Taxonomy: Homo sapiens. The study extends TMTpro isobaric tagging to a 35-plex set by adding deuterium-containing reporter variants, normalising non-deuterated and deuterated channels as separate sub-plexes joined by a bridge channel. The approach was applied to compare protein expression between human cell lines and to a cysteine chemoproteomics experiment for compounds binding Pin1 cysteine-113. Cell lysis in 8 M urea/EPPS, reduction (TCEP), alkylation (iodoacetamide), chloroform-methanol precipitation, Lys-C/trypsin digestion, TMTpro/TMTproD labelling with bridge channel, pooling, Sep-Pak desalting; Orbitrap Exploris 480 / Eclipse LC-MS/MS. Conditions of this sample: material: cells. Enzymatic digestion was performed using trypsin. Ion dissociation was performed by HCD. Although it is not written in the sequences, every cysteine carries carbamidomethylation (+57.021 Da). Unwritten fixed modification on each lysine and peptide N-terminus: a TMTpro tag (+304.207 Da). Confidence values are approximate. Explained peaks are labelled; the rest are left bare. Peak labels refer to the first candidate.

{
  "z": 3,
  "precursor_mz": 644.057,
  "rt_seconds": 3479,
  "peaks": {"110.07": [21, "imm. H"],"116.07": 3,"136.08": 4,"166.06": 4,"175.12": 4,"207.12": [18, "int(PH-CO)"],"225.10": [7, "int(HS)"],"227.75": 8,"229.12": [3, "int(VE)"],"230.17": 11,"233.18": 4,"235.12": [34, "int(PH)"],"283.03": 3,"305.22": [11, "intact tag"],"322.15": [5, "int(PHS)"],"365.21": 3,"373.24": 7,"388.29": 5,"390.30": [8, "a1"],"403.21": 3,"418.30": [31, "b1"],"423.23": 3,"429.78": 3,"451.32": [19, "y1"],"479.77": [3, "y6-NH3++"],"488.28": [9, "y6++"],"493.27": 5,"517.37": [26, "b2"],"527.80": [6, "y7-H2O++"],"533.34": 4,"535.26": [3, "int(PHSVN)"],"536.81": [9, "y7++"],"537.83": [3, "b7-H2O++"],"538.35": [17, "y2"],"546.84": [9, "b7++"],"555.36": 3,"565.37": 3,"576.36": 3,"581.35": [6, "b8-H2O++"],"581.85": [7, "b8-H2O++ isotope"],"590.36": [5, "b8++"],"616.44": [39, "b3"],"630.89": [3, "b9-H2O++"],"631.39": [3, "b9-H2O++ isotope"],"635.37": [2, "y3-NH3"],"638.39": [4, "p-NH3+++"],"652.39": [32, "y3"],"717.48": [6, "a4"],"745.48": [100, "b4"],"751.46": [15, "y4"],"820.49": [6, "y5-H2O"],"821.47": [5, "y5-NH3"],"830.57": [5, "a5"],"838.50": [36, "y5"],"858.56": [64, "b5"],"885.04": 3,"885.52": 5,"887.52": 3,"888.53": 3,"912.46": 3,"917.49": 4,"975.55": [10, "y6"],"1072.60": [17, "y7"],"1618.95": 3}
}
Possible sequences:
1. IVVELPHSVNSK (very high, 99%)
Modifications: only the fixed ones; Theoretical neutral mass: 1929.1544 Da; Share of listed intensity explained: 85%; Cleavages seen: 11 of 11; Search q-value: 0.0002; Protein: Prostaglandin reductase 3 (PTGR3, Q8N4Q0); Protein's organism: Homo sapiens; Precursor neutral mass: 1929.149 Da